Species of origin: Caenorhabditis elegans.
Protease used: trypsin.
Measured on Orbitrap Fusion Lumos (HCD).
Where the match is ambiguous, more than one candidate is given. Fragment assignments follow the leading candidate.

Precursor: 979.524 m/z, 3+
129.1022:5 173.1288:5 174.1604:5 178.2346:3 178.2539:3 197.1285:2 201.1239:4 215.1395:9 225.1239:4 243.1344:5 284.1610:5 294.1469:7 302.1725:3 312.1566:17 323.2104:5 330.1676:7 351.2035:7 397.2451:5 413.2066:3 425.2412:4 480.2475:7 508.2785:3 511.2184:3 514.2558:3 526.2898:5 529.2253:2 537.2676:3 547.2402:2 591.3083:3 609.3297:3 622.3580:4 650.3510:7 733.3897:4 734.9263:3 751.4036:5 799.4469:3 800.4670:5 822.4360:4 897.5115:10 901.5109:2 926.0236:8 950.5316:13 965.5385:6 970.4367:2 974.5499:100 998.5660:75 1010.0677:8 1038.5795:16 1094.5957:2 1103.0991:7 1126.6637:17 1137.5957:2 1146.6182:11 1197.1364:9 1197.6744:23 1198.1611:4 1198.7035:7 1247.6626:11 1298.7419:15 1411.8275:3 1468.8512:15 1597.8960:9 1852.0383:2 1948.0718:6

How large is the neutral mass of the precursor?
In daltons, 2935.550, from (m/z − 1.00728) × 3.

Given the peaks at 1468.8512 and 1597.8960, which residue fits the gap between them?
The match is glutamate (E): gap 129.0448, residue mass 129.0426.

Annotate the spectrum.
y(8) = 800.4670; y(9) = 901.5109; y(10) = 998.5660; y(11) = 1126.6637; y(13) = 1298.7419; y(14) = 1411.8275; y(15) = 1468.8512; y(15)^2 = 734.9263; y(16) = 1597.8960; y(16)^2 = 799.4469; y(18)^2 = 897.5115; y(19)^2 = 926.0236; y(20)^2 = 974.5499; y(21)^2 = 1010.0677; y(22)^2 = 1038.5795; y(23)^2 = 1103.0991; y(24)^2 = 1146.6182; y(25)^2 = 1197.1364; y(26)^2 = 1247.6626; b(2) = 243.1344; b(3) = 330.1676; y(20)-H2O^2 = 965.5385; y(23)-NH3^2 = 1094.5957; b(2)-H2O = 225.1239; b(3)-H2O = 312.1566; b(4)-H2O = 425.2412; b(5)-H2O = 526.2898; a(2) = 215.1395; a(3) = 302.1725; int LS-CO = 173.1288; int PV = 197.1285; int LS = 201.1239; int PGPV = 351.2035; int PGPVE = 480.2475; int PGPVEG = 537.2676

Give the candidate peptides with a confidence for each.
ELSITTSEGAPGPVEGLTAKPTGPTSIVAR
Chance of being right: 0.99
Alternative assignments: none

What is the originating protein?
Fibronectin type-III domain-containing protein (let-805, Q9UB28), residues 2512 to 2541.

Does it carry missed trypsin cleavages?
None.